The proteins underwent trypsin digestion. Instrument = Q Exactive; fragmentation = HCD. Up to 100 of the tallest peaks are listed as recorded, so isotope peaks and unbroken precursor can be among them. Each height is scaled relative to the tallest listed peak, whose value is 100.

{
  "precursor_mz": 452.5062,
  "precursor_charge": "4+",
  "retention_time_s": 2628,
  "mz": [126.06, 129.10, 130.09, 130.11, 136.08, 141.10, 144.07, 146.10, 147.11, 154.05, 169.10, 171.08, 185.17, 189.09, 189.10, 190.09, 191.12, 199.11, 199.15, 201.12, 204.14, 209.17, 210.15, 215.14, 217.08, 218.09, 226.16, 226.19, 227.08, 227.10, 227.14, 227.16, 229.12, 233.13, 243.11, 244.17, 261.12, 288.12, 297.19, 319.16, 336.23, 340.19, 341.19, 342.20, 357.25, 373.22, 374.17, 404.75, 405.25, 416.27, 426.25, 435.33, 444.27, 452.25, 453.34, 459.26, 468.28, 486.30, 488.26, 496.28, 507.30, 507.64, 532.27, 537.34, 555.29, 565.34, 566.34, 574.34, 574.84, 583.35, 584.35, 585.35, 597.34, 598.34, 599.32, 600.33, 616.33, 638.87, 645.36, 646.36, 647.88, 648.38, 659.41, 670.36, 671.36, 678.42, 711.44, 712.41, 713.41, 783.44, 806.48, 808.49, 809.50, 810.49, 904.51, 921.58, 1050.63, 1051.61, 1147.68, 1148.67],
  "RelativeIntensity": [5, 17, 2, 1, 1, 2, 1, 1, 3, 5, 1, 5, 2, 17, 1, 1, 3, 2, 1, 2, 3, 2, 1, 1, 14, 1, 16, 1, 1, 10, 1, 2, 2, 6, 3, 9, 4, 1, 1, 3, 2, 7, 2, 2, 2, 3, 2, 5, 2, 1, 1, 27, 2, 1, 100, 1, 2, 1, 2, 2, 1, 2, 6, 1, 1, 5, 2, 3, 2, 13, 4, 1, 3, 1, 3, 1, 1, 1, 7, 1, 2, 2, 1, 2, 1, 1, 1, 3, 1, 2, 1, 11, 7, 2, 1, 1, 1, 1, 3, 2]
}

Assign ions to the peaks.
y1-H2O at 129.10 | y1-NH3 at 130.09 | y1-H2O+i at 130.11 | y1 at 147.11 | a2 at 189.09 | a2+i at 190.09 | b2 at 217.08 | b2+i at 218.09 | y2-H2O at 226.16 | y2-NH3 at 227.14 | y2 at 244.17 | b3 at 288.12 | int APK at 297.19 | int PEI at 340.19 | int PEI+i at 341.19 | y3 at 357.25 | int PKF at 373.22 | int FPE at 374.17 | y7^2 at 404.75 | y7^2+i at 405.25 | int PKPE at 452.25 | y4-H2O at 468.28 | y4 at 486.30 | y13^3 at 507.30 | y13^3+i at 507.64 | y5-H2O at 565.34 | y5-H2O+i at 566.34 | y10^2 at 574.34 | y10^2+i at 574.84 | y5 at 583.35 | y5+i at 584.35 | int PKFPE at 599.32 | int PKFPE+i at 600.33 | y11-H2O^2 at 638.87 | y11^2 at 647.88 | y11^2+i at 648.38 | y6 at 711.44 | int PKFPEI at 712.41 | int PKFPEI+i at 713.41 | y7 at 808.49 | y7+i at 809.50 | y7+2i at 810.49 | y8 at 921.58 | y9 at 1050.63 | y10 at 1147.68 | y10+i at 1148.67

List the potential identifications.
SEAPKFPEIPKPELPK (confidence 0.99)